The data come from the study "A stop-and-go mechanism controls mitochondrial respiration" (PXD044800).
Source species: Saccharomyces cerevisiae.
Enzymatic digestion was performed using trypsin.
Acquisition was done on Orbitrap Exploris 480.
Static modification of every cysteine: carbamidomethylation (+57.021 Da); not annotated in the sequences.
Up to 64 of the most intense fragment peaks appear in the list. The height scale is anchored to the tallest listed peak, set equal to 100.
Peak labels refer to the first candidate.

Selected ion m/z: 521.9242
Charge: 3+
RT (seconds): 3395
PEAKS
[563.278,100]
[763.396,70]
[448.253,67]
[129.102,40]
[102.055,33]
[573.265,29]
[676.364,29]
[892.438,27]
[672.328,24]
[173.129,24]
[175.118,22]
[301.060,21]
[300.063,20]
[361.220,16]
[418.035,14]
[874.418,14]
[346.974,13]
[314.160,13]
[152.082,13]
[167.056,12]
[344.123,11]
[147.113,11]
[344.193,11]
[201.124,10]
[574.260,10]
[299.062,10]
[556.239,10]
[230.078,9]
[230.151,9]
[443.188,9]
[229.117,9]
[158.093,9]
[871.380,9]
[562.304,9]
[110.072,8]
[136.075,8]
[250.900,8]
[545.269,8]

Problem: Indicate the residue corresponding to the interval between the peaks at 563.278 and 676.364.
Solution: The distance between the peaks is 113.086, which fits the residue mass of leucine or isoleucine (L/I), 113.084.

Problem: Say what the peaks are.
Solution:
immonium E 102.06
y1-NH3 158.09
SL-CO internal 173.13
y1 175.12
SL internal 201.12
VE internal 229.12
ND internal 230.08
b2 230.15
NDN internal 344.12
b3 344.19
y3 361.22
NDNV internal 443.19
y4 448.25
y5-H2O 545.27
b5-NH3 556.24
y5 563.28
b5 573.27
b6 672.33
y6 676.36
y7 763.40
b8-NH3 871.38
y8-H2O 874.42
y8 892.44

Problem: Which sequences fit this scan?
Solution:
1. TKNDNVESLN(+0.98)SSVR [98%]

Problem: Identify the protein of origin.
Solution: Large ribosomal subunit protein mL43 (MRPL51, Q06090), residues 113 to 126.

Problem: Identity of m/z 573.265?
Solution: Ion b5 is the peak at m/z 573.265: the first 5 residues (TKNDN), charge 1+.